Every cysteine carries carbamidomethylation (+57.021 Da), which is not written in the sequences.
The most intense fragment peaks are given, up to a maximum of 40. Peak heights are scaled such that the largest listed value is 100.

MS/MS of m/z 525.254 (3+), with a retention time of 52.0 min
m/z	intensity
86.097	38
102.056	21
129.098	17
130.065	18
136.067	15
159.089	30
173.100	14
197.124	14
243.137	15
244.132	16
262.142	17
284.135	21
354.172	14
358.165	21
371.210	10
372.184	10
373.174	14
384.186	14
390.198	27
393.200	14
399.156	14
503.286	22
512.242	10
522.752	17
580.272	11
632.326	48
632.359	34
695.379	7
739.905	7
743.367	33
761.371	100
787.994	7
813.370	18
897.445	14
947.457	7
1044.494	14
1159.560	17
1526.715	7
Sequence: ATIEDPWEEIQDK
Certainty: confident, 99%
PTMs: none; Formula: C69H104N16O26; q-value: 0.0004; Protein: Small ribosomal subunit protein bS1 (rpsA, P56008); Protein positions: 273-285; Organism: Helicobacter pylori; Precursor neutral mass: 1572.740 Da
Peak assignments: y2 = 262.142, y3 = 390.198, y4 = 503.286, y5 = 632.326, y6 = 761.371, y7 = 947.457, y8 = 1044.494, y8²⁺ = 522.752, y9 = 1159.560, y9²⁺ = 580.272, b7 = 813.370, y2-H2O = 244.132, y3-H2O = 372.184, y3-NH3 = 373.174, y4-H2O²⁺ = 243.137, y6-H2O = 743.367, b5-H2O = 512.242, internal-IED = 358.165, immonium L/I = 86.097, immonium E = 102.056

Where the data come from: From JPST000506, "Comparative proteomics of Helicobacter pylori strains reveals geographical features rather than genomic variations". Digestion was done with trypsin.